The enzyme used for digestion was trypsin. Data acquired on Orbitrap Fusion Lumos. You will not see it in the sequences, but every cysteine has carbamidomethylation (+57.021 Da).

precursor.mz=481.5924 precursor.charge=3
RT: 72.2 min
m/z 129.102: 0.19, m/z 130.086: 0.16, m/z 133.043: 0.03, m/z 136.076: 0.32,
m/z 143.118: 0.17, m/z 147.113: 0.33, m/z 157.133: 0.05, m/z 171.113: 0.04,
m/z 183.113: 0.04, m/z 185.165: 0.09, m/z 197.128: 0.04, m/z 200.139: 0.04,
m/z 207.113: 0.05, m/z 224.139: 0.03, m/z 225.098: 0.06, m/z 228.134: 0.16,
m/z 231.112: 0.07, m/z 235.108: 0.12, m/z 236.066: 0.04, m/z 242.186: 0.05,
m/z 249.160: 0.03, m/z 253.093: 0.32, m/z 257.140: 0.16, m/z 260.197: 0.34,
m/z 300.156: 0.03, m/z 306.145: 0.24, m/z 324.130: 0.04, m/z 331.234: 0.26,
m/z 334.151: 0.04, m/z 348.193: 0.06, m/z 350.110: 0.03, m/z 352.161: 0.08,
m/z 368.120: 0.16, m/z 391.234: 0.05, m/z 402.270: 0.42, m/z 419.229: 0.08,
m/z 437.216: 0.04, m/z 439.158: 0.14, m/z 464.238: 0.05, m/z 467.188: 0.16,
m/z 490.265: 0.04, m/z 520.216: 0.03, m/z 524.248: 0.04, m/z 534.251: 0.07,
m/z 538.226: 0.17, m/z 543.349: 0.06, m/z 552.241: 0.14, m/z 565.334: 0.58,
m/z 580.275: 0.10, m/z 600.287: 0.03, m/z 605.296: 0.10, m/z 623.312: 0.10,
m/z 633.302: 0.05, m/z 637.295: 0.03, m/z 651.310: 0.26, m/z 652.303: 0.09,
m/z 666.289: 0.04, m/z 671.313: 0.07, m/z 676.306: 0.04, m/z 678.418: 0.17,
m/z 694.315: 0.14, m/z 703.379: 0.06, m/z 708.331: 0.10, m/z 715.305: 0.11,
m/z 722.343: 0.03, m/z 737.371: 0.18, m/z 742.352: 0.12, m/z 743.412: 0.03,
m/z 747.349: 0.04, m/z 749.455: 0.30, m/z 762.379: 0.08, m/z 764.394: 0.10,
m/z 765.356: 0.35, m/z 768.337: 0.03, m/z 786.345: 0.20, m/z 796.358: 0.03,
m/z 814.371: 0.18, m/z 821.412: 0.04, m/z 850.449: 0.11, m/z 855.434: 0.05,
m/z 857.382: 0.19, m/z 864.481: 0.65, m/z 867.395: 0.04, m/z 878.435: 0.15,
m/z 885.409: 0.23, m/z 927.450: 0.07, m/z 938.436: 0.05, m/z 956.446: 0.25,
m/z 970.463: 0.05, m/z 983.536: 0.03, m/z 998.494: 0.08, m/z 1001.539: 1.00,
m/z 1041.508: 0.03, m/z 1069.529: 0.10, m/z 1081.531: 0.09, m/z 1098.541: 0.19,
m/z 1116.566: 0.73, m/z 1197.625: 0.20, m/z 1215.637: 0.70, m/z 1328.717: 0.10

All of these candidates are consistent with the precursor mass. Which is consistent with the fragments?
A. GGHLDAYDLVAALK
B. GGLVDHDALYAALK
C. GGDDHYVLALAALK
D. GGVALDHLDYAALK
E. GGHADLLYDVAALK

GGLVDHDALYAALK, option B.

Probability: 99%
Ion assignments:
  1001.539 y9
  1116.566 y10
  1215.637 y11
  864.481 y8
  565.334 y5
  402.270 y4
  765.356 b8
  260.197 y2
  147.113 y1
  136.076 Imm-Y
  253.093 DH internal
  749.455 y7
  331.234 y3
  306.145 YAA internal
  1197.625 y11-H2O
  129.102 y1-H2O
  143.118 GL-CO internal
  678.418 y6
  467.188 VDHD internal
  130.086 y1-NH3
  368.120 DHD internal
  228.134 b3
  878.435 b9
  694.315 b7
  439.158 DHDA internal
  235.108 YA internal
  1328.717 y12
  419.229 ALYA internal
  352.161 VDH internal
  225.098 DH-CO internal
  348.193 ALY internal
  242.186 y2-H2O
  207.113 YA-CO internal
  171.113 GL internal
  324.130 HDA internal
  437.216 HDAL internal
  200.139 a3
  676.306 b7-H2O
  747.349 b8-H2O
  300.156 DAL internal
  1041.508 b10
  983.536 y9-H2O